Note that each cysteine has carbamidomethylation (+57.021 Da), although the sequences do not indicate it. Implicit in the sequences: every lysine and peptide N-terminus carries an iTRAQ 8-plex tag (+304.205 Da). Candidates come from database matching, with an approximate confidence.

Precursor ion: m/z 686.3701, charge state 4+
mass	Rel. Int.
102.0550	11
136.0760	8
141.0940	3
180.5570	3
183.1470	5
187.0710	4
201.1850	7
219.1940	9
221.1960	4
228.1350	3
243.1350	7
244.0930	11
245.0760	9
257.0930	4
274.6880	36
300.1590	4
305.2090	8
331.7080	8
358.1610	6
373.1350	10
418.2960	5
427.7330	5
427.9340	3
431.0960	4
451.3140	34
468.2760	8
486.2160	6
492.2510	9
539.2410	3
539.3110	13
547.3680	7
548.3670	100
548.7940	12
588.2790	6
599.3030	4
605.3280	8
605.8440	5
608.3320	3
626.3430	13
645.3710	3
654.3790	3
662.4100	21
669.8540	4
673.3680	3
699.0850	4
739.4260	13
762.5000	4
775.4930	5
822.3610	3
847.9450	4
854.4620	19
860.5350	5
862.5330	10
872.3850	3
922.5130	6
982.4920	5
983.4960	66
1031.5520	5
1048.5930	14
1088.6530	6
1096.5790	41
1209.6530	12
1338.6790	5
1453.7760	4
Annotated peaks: 451.3140 is y1+, 548.3670 is y2+, 274.6880 is y2++, 662.4100 is y3+, 331.7080 is y3++, 775.4930 is y4+, 862.5330 is y5+, 1048.5930 is y7+, 645.3710 is y9++, 468.2760 is b1+, 539.3110 is b2+, 626.3430 is b3+, 739.4260 is b4+, 854.4620 is b5+, 983.4960 is b6+, 1096.5790 is b7+, 1209.6530 is b8+, 1031.5520 is y7-NH3+, 608.3320 is b3-H2O+, 187.0710 is internal GE, 228.1350 is internal LN, 243.1350 is internal EL, 244.0930 is internal DQ, 245.0760 is internal DE, 358.1610 is internal LDE, 373.1350 is internal EDQ, 486.2160 is internal LEDQ, 102.0550 is imm E, 136.0760 is imm Y, 305.2090 is tag ion
Proposed peptide: YASLDELLEDQLGESLNPK (confidence 99%)
Modifications: only the fixed ones
Error: -2.6 ppm
Explained intensity: 75%
Taxon: Phaeodactylum tricornutum
Stretches of unproven order: E9-D10, Q11-L12, G13-E14

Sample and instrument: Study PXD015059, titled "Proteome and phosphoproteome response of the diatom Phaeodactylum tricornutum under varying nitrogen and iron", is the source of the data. Derived from Phaeodactylum tricornutum. Conditions of this sample: material: cells. Proteolysis was carried out with trypsin. These spectra were measured on LTQ Orbitrap Velos.